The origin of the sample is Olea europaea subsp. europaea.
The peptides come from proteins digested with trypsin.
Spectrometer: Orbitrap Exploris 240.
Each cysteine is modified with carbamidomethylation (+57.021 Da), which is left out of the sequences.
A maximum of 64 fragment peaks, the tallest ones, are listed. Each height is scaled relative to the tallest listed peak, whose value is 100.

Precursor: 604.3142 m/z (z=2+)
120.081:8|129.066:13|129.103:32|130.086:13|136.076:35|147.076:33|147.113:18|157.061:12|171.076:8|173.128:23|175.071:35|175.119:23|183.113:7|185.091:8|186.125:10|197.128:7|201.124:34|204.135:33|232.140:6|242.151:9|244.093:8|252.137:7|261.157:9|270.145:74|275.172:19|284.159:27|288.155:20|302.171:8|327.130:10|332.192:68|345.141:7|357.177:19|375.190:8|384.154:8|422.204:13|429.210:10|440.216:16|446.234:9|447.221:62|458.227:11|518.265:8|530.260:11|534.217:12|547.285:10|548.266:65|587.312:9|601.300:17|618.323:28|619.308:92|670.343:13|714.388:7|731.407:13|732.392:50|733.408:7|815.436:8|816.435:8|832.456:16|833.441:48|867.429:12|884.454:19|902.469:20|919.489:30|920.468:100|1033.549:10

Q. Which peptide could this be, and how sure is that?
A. SSISTLATN[Deamidated]GAGK
Certainty: 95%

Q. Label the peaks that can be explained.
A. [(129.066, "int GA"), (129.103, "y_1-18"), (130.086, "y_1-17"), (147.076, "a_2"), (147.113, "y_1"), (157.061, "b_2-18"), (173.128, "int SI-28"), (175.071, "b_2"), (183.113, "int SI-18"), (186.125, "y_2-18"), (201.124, "int SI"), (204.135, "y_2"), (244.093, "int N[Deamidated]GA"), (270.145, "b_3-18"), (275.172, "y_3"), (284.159, "int IST-18"), (288.155, "b_3"), (302.171, "int IST"), (332.192, "y_4"), (345.141, "int ATN[Deamidated]G"), (357.177, "b_4-18"), (375.190, "b_4"), (447.221, "y_5"), (458.227, "b_5-18"), (530.260, "y_6-18"), (548.266, "y_6"), (601.300, "y_7-18"), (619.308, "y_7"), (714.388, "y_8-18"), (732.392, "y_8"), (815.436, "y_9-18"), (816.435, "y_9-18 13C"), (833.441, "y_9"), (902.469, "y_10-18"), (920.468, "y_10"), (1033.549, "y_11")]

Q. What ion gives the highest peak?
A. Peak at m/z 920.468, assigned y_10: the last 10 residues (STLATNGAGK), charge 1+.

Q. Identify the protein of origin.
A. FAS1 domain-containing protein (OLEA9_A056675, A0A8S0VKV6), residues 274 to 286.

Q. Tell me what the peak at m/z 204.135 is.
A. Ion: y_2. m/z: 204.135. Corresponds to the last 2 residues (GK), charge 1+.